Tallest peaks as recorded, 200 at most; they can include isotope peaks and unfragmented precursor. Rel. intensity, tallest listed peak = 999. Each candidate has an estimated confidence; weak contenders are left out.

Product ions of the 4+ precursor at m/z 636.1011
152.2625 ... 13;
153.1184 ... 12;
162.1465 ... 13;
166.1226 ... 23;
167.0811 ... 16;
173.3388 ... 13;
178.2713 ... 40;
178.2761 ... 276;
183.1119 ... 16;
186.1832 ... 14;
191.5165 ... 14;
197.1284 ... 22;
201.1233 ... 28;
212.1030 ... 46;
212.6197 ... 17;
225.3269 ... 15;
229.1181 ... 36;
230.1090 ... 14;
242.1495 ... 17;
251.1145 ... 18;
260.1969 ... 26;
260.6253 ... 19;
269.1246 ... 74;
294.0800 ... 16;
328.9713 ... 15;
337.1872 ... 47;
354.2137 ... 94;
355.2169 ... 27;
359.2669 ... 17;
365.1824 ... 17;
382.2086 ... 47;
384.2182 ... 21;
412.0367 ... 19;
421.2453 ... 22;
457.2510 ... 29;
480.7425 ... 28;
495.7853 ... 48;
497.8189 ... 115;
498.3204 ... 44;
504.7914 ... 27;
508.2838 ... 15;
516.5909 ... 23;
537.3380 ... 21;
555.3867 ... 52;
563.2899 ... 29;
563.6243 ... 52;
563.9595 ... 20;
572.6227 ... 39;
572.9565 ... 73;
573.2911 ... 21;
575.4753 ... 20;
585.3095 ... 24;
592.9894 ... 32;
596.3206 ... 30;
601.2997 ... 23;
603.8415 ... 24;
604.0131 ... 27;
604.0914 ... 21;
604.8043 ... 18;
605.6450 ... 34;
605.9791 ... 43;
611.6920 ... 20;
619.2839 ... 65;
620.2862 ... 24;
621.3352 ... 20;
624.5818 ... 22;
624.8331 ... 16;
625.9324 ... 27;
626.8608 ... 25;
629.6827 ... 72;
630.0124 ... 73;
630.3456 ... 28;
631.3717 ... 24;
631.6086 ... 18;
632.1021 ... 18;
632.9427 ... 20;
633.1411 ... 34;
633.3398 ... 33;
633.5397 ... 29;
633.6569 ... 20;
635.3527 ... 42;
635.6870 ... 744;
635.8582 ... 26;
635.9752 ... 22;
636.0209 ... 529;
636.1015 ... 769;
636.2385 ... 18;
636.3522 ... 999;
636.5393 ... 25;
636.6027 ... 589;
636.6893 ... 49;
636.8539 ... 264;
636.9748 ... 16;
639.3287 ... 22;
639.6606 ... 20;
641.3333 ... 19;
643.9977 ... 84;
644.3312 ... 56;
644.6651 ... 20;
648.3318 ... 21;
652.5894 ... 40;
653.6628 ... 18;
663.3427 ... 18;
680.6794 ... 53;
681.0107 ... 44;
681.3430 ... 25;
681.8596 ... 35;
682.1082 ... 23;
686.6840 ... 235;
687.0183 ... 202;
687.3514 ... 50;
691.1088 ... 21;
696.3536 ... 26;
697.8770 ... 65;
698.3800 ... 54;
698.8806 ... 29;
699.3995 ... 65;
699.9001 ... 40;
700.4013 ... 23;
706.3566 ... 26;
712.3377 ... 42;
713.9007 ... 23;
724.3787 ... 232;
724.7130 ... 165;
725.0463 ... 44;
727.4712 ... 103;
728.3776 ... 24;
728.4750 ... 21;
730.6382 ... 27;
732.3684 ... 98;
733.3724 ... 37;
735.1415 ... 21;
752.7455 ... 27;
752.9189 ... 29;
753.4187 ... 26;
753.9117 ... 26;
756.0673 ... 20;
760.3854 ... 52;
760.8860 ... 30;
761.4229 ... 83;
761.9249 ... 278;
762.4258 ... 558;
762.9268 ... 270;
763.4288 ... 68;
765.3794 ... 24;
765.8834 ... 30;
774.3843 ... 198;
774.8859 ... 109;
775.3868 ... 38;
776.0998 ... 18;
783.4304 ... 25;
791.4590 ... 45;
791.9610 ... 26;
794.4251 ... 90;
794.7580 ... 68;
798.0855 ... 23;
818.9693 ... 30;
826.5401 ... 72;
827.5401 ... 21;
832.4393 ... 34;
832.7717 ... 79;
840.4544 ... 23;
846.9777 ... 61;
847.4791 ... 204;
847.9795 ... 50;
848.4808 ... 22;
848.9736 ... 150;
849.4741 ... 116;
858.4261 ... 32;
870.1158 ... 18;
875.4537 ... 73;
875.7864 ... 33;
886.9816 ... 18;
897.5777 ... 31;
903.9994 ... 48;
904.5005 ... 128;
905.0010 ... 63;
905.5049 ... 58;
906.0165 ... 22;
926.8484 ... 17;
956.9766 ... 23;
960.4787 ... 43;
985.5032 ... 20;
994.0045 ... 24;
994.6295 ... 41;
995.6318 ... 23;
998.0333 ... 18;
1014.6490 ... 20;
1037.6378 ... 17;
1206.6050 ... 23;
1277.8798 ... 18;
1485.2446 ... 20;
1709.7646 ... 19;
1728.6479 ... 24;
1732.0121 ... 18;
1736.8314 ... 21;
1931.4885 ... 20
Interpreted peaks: 260.1969 [y2+], 359.2669 [y3+], 555.3867 [y5+], 727.4712 [y7+], 826.5401 [y8+], 897.5777 [y9+], 994.6295 [y10+], 497.8189 [y10++], 699.3995 [y13++], 791.4590 [y15++], 848.9736 [y16++], 604.0131 [y17+++], 752.7455 [y21+++], 603.8415 [y22++++], 619.2839 [b5+], 732.3684 [b6+], 960.4787 [b8+], 480.7425 [b8++], 641.3333 [b11++], 774.3843 [b13++], 516.5909 [b13+++], 858.4261 [b15++], 572.6227 [b15+++], 605.6450 [b16+++], 639.3287 [b17+++], 994.0045 [b18++], 728.3776 [b20+++], 840.4544 [y16-NH3++], 269.1246 [b2-NH3+], 765.3794 [b13-H2O++], 636.1015 [parent++++], 498.3204 [y10++ isotope], 572.9565 [b15+++ isotope], 573.2911 [b15+++ 2nd isotope], 604.0914 [y22++++ isotope], 605.9791 [b16+++ isotope], 620.2862 [b5+ isotope], 636.3522 [parent++++ isotope], 636.6027 [parent++++ 2nd isotope], 636.8539 [parent++++ 3rd isotope], 639.6606 [b17+++ isotope], 699.9001 [y13++ isotope], 700.4013 [y13++ 2nd isotope], 728.4750 [y7+ isotope], 733.3724 [b6+ isotope], 765.8834 [b13-H2O++ isotope], 774.8859 [b13++ isotope], 775.3868 [b13++ 2nd isotope], 791.9610 [y15++ isotope], 827.5401 [y8+ isotope], 849.4741 [y16++ isotope], 995.6318 [y10+ isotope]
Leading candidate: ERGFEIIDALHEHPAVTAPVVLK - 99%
Mods: none; Elemental formula: C116H185N31O33; Calculated mass: 2540.3751 Da; Share of listed intensity explained: 38%; Protein match: Transcriptional regulatory protein SIN3 (SIN3, P22579); Neutral mass: 2540.375 Da; Order not shown by the fragments: G3-E5, A9-L10, E12-H13, P19-V20, L22-K23

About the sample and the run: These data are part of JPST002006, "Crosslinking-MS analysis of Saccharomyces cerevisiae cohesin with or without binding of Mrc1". The sample was taken from Saccharomyces cerevisiae. Experimental condition: material: purified proteins (cohesin, Tof1-Csm3, Chl1); treatment: with Mrc1; extract: size exclusion chromatography crosslink enrichment; fraction: SEC fraction 7. Digestion of the proteins employed trypsin. The peptides were measured on Orbitrap Fusion Lumos.